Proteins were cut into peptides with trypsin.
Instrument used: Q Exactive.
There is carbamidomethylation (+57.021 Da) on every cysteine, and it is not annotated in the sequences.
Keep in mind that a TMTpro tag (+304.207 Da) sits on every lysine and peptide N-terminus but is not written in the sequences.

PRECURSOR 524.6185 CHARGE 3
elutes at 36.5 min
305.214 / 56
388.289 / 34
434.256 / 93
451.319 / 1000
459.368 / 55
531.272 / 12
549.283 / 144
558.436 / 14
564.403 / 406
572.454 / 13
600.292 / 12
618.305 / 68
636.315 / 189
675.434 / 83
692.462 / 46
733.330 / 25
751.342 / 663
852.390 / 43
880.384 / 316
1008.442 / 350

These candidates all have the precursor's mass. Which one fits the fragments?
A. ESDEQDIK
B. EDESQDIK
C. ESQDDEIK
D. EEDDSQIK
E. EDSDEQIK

Answer: E, EDSDEQIK. The counts of b and y ions that match are 5 for A, 5 for B, 4 for C, 6 for D and 9 for E.

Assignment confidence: 0.99
Explained peaks: y1 (451.319), y2 (564.403), y3 (692.462), b1 (434.256), b2 (549.283), b3 (636.315), b4 (751.342), b5 (880.384), b6 (1008.442), y3-NH3 (675.434), b2-H2O (531.272), b3-H2O (618.305), b4-H2O (733.330), a5 (852.390), cleaved tag (305.214)